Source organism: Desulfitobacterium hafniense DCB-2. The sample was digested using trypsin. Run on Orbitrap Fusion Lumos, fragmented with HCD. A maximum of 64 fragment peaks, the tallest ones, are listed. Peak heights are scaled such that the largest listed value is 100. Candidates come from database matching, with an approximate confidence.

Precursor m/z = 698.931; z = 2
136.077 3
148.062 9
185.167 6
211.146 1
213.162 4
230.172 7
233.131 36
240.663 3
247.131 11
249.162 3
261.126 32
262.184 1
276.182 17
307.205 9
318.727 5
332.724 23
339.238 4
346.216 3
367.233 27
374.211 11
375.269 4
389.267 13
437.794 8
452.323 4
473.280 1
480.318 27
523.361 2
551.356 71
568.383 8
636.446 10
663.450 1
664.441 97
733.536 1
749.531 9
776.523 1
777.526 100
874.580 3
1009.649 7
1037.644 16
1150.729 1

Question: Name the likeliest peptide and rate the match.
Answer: (tmt)-HIALLPYIVE (high, 99%)

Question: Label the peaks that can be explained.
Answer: {"148.062": "y1+", "247.131": "y2+", "367.233": "b1+", "480.318": "b2+", "551.356": "b3+", "664.441": "b4+", "777.526": "b5+", "389.267": "b5++", "874.580": "b6+", "437.794": "b6++", "1037.644": "b7+", "1150.729": "b8+", "339.238": "a1+", "452.323": "a2+", "523.361": "a3+", "636.446": "a4+", "749.531": "a5+", "1009.649": "a7+", "185.167": "IV-CO internal", "211.146": "LP internal", "213.162": "IV internal", "233.131": "PY-CO internal", "261.126": "PY internal", "374.211": "LPY internal", "473.280": "PYIV internal", "136.077": "immonium Y", "230.172": "intact tag"}

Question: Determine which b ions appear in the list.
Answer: b1, b2, b3, b4, b5, b6, b7 and b8.